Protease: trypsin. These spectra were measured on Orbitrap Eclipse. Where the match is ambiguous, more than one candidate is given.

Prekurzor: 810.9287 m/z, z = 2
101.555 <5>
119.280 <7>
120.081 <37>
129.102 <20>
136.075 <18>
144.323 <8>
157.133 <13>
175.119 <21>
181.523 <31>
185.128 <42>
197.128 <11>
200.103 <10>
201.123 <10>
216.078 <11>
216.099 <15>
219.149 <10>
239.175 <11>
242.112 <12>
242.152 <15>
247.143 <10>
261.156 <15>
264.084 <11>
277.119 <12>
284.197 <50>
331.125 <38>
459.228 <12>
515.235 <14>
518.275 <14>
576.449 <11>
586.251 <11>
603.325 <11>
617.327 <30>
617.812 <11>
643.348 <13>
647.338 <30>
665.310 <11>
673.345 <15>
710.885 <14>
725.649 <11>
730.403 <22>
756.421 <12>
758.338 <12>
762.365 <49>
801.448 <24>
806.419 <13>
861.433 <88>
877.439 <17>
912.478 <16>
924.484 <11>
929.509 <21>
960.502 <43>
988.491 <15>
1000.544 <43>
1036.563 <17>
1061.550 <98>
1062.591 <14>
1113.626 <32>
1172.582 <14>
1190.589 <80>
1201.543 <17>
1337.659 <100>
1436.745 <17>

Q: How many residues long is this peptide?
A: A total of 14 residues.

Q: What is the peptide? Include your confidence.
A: LAVFETVVDETIER - very strong

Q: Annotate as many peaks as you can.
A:
120.081	imm. F
157.133	a2
175.119	y1
185.128	b2
201.123	internal TV
219.149	internal VF-CO
247.143	internal VF
277.119	internal FE
284.197	b3
643.348	b6-H2O
647.338	y5
762.365	y6
861.433	y7
960.502	y8
1061.550	y9
1172.582	y10-H2O
1190.589	y10
1337.659	y11

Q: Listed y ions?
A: y1, y5, y6, y7, y8, y9, y10 and y11.

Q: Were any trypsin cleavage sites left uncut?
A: Missed cleavages: none.

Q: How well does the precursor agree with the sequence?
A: The mass error is +1.4 ppm, as the calculated m/z is 810.9276.

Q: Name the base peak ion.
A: m/z 1337.659 is y11: the last 11 residues (FETVVDETIER), charge 1+.